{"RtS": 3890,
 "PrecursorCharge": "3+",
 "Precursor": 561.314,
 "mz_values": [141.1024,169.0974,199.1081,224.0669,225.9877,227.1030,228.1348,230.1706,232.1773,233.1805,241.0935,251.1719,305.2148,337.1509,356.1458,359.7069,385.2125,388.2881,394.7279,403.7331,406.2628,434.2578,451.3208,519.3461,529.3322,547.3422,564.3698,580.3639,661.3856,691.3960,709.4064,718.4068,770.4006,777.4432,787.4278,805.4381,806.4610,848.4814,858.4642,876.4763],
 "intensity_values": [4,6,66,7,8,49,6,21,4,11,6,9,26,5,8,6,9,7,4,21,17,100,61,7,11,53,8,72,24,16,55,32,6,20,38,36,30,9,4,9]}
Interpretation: [TMTpro]-ELNGSAPEEK[TMTpro]
P(correct): 0.99
Competing matches: none close
Modifications: a TMTpro tag on the N-terminus and a TMTpro tag on K10
Calculated mass: 1680.9180 Da
Explained intensity: 88%
Bond coverage: 9 of 9
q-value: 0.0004
Source protein: Phospholipase A-2-activating protein (Plaa, P54319)
Residues: 557-566
Taxon: Rattus norvegicus
Observed mass: 1680.920 Da
Residues the ladder does not order: none
Annotation:
434.26  b1
580.36  y2
199.11  int. PE-CO
451.32  y1
709.41  y3
547.34  b2
227.10  int. PE
787.43  b5-H2O
805.44  b5
718.41  b4
806.46  y4
305.21  intact tag
661.39  b3
403.73  y4++
777.44  a5
406.26  a1
691.40  y3-H2O
529.33  b2-H2O
848.48  a6
876.48  b6
356.15  int. PEE
519.35  a2
228.13  int. LN
169.10  int. AP
394.73  y4-H2O++
141.10  int. AP-CO
858.46  b6-H2O

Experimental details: Species: Rattus norvegicus. Sample details: material: whole brain. The digest was prepared with trypsin. The fragmentation method was HCD, and the measurements were made on Orbitrap Fusion.